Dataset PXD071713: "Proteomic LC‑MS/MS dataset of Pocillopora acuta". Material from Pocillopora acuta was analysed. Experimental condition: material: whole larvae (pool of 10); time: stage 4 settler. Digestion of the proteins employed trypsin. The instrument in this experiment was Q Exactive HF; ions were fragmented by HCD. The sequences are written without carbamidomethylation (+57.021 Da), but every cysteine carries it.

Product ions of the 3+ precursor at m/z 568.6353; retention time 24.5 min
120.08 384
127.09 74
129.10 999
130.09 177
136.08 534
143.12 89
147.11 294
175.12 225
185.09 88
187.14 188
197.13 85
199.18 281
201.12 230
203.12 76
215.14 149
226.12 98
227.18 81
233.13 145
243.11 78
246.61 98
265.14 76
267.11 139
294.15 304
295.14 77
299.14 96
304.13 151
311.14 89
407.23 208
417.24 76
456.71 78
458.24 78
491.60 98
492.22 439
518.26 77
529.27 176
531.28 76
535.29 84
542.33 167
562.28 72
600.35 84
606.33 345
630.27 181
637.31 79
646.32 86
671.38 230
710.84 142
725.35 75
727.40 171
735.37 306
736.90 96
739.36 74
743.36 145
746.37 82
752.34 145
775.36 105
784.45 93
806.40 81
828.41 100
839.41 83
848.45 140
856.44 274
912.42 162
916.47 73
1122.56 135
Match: LLKENEELEAQIM[Oxidation]K - high
Modifications: oxidation on M13
Chemical formula: C73H126N18O26S
Calculated monoisotopic mass: 1702.8811 Da
Error: +1.7 ppm
Bond coverage: 9 of 13
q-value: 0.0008
Observed mass: 1702.884 Da
Order not shown by the fragments: K3-E6
Peak identities:
- 129.10: y1-H2O
- 130.09: y1-NH3
- 147.11: y1
- 199.18: a2
- 227.18: b2
- 294.15: y2
- 407.23: y3
- 518.26: y4-NH3
- 535.29: y4
- 542.33: y5-CH4SO
- 606.33: y5
- 671.38: y6-CH4SO
- 727.40: b6
- 735.37: y6
- 739.36: y12^2+
- 839.41: b7-NH3
- 848.45: y7
- 856.44: b7
Likely also present: HEPQPYVPSNPIHENDIER [z=4] - y1 175.12, b2 267.11, y3 417.24, b4 492.22, b6 752.34, y6 775.36, y7 912.42